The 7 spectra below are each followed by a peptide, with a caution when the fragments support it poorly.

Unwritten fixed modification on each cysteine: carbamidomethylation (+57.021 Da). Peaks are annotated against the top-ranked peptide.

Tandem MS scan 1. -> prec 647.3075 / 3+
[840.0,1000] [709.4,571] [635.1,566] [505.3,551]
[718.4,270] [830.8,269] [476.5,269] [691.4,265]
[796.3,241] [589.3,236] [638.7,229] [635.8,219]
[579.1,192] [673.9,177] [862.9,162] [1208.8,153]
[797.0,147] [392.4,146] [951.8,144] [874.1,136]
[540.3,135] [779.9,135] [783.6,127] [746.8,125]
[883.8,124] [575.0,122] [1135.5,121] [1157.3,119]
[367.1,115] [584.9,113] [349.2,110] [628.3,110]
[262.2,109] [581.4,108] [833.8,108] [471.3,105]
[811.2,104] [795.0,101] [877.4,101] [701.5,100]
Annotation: y(2) +SR = 262.2 | y(3) +S = 349.2 | y(5) +GV = 505.3 | b(10)++ = 476.5 | b(12) +AL = 1135.5 | b(16)++ = 718.4 | b(17)++ +G = 746.8 | b(18)++ +V = 796.3 | b(19)++ +S = 840.0 | b(20)++ +S = 883.8 | b(7)-H2O = 540.3 | b(15)-H2O++ = 673.9 | b(16)-H2O++ = 709.4
Top candidate: LGSGGSVS(+79.97)PEALAASAGVSSR, tentative, 40%; LGSGGSVSPEALAAS(+79.97)AGVSSR, speculative, 25%; LGS(+79.97)GGSVSPEALAASAGVSSR, speculative, 15%; LGSGGS(+79.97)VSPEALAASAGVSSR, speculative, 10%

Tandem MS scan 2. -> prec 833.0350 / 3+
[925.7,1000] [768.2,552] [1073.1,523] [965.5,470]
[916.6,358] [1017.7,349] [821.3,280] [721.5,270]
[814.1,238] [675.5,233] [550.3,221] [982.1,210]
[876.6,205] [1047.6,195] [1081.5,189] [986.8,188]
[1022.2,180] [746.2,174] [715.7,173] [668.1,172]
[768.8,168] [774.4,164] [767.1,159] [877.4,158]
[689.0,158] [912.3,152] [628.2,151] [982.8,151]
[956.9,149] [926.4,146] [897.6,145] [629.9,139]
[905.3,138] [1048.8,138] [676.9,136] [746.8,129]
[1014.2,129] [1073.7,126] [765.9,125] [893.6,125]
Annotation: y(7) = 675.5 | y(9) +FA = 893.6 | y(11) +PG = 1047.6 | y(18)++ = 925.7 | y(20)++ +AL = 1017.7 | b(14)++ = 774.4 | b(6)-H3PO4 = 550.3 | b(9)-H2O = 926.4 | b(13)-H3PO4++ = 676.9 | y(18)-H2O++ or a(9) = 916.6 | y(19)++ or b(19)-H2O++ = 982.1 | b(10) or y(21)++ = 1081.5 | y(11) iso1 = 1048.8
Top candidate: S(+79.97)PAQALPAQHSDS(+79.97)PGFASAALGTR, fair, 65%; S(+79.97)PAQALPAQHS(+79.97)DSPGFASAALGTR, speculative, 10%; SPAQALPAQHS(+79.97)DS(+79.97)PGFASAALGTR, speculative, 10%

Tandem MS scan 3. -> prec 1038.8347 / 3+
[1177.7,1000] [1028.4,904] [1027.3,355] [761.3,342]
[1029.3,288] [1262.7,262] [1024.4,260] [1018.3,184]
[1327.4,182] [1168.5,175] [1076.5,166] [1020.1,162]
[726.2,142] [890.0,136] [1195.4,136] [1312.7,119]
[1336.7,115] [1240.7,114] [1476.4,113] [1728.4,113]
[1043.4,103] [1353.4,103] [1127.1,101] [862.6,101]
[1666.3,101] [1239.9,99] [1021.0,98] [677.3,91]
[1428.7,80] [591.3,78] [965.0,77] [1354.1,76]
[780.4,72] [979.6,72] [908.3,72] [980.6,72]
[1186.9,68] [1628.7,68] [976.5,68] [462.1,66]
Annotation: y(4) = 462.1 | y(5) +E = 591.3 | y(7) +GL = 761.3 | y(8) +T = 862.6 | y(10) +TL = 1076.5 | y(22)++ = 1195.4 | b(6) = 726.2 | b(18)++ = 1020.1 | b(20)++ +TL = 1127.1 | b(21)++ +T = 1177.7 | b(23)++ +GL = 1262.7 | b(24)++ +E = 1327.4 | y(18)-H2O++ = 979.6 | b(9)-H2O = 1024.4 | b(13)-H3PO4 = 1353.4 | b(21)-H2O++ = 1168.5 | b(13)-H3PO4++ or y(12)++ = 677.3 | y(19)-H2O++ or y(19)-NH3++ = 1028.4
Top candidate: TWS(+79.97)GDVSTQPPTNPTLLYTLTGLEDSLK, tentative, 40%; T(+79.97)WSGDVSTQPPTNPTLLYTLTGLEDSLK, speculative, 20%; TWSGDVS(+79.97)TQPPTNPTLLYTLTGLEDSLK, speculative, 10%; TWSGDVST(+79.97)QPPTNPTLLYTLTGLEDSLK, speculative, 5%

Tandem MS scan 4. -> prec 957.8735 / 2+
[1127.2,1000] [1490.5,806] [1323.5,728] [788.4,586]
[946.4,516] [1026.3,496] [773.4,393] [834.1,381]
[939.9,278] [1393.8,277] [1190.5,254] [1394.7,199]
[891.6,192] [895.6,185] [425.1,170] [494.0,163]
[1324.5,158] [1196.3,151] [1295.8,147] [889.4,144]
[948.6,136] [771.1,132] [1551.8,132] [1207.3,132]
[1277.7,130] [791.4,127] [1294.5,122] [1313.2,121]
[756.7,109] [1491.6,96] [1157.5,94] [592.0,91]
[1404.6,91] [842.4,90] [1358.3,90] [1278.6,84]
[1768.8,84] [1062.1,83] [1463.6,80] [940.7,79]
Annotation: y(9) = 1026.3 | y(10) +T = 1127.2 | y(12) +PV = 1323.5 | y(13) +S(+79.97) = 1490.5 | b(4) = 425.1 | b(7) +S(+79.97)PV = 788.4 | b(8) +T = 889.4 | b(8)-H3PO4 = 791.4 | p-H2O++ = 948.6 | y(12) iso1 = 1324.5 | y(13) iso1 = 1491.6
Top candidate: QQPAS(+79.97)PVTPEVVS(+79.97)DADD, tentative, 45%; QQPAS(+79.97)PVT(+79.97)PEVVSDADD, tentative, 45%

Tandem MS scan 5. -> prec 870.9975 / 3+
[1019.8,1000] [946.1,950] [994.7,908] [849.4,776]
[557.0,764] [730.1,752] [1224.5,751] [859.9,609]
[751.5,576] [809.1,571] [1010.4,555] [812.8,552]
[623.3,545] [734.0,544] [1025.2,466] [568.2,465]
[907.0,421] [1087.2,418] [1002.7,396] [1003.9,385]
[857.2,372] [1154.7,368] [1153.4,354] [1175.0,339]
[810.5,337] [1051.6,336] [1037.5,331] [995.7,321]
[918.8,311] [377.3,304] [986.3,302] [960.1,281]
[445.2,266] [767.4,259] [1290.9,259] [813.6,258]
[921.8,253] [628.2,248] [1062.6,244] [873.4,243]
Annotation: y(6) = 623.3 | y(8) +GA = 751.5 | y(12) = 1153.4 | b(13)++ = 730.1 | b(16)++ +GDD = 873.4 | b(19)++ +DGA = 994.7 | b(17)-H2O++ = 921.8 | b(19)-H3PO4++ = 946.1
Top candidate: AAAM(+15.99)NVKESES(+79.97)EDGDDDGANGGM(+15.99)TK, tentative, 55%; AAAM(+15.99)NVKES(+79.97)ESEDGDDDGANGGM(+15.99)TK, speculative, 35%

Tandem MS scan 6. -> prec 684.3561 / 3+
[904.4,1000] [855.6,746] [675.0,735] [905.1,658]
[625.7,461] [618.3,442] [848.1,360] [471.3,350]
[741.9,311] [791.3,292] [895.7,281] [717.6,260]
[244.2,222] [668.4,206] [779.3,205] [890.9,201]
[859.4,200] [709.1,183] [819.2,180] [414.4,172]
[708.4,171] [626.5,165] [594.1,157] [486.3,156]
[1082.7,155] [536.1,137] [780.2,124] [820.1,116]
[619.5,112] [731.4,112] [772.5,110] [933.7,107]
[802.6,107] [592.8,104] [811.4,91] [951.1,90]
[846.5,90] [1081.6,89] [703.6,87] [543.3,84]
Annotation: y(2) +PK = 244.2 | y(4) +GL = 414.4 | y(5) +G = 471.3 | y(6) +F = 618.3 | y(7) +L = 731.4 | y(9) +GA = 859.4 | y(16)++ = 811.4 | b(12)++ = 625.7 | b(14)++ +AL = 717.6 | b(15)++ +F = 791.3 | b(17)++ +GG = 848.1 | b(18)++ +L = 904.4 | b(14)-H3PO4++ = 668.4 | b(14)-H2O++ = 708.4 | b(15)-H3PO4++ = 741.9 | b(18)-H3PO4++ = 855.6 | y(16)-H2O++ or y(8) = 802.6 | y(6) iso1 = 619.5
Top candidate: ATEQPKGTVS(+79.97)LGALFGGLPK, fair, 75%; ATEQPKGT(+79.97)VSLGALFGGLPK, speculative, 25%

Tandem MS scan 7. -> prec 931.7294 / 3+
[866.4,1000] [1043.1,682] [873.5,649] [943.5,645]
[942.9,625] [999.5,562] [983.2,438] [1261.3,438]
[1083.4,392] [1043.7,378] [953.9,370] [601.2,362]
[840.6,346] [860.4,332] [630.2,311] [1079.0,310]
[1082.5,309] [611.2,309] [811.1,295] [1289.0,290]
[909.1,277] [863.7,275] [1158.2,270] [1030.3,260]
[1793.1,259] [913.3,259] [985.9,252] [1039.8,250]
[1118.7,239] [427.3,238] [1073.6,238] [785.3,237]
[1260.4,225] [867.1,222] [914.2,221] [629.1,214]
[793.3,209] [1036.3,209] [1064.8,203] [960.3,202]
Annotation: y(6) = 630.2 | y(15)++ = 785.3 | y(18)++ +SVE = 942.9 | y(18)+++ = 629.1 | y(19)++ +L = 999.5 | y(20)++ +S = 1043.1 | b(8) = 909.1 | b(20)++ = 1082.5 | b(24)++ = 1289.0 | b(4)-H3PO4 = 427.3 | b(6)-H3PO4 = 611.2 | b(20)-H2O++ = 1073.6
Top candidate: (+42.01)-S(+79.97)EADLASLSVEDSQAS(+79.97)VGSKPDAEAK, speculative, 35%; (+42.01)-S(+79.97)EADLASLSVEDSQASVGS(+79.97)KPDAEAK, speculative, 20%; (+42.01)-S(+79.97)EADLASLSVEDS(+79.97)QASVGSKPDAEAK, speculative, 20%

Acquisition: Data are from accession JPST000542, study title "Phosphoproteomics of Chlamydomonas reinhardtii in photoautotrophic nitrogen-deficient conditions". Phosphopeptide-enriched digests of Chlamydomonas cells analysed by LC-MS/MS on an LTQ Orbitrap. Digestion was done with trypsin. Acquired on LTQ Orbitrap. Fragment m/z values are accurate only to about 0.5.